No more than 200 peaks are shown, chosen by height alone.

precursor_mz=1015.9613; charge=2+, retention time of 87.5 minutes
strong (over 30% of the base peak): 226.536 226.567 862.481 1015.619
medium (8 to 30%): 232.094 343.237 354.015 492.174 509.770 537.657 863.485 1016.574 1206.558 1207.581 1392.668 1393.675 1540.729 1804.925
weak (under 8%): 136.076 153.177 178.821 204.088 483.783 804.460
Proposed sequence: SGSMEFSVGGDDPGAFFPVK
How sure: probable
Error: -0.5 ppm | Explained intensity: 25% | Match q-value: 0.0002
Assigned peaks: 862.481 (y8), 1206.558 (y12), 863.485 (y8 isotope), 1393.675 (y14 isotope), 343.237 (y3), 1392.668 (y14), 232.094 (b3), 492.174 (b5)

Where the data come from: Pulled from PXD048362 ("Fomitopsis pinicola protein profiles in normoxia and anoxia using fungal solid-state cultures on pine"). The sample originates from Fomitopsis pinicola. The proteins were cleaved with trypsin. Data were collected on Orbitrap Exploris 480.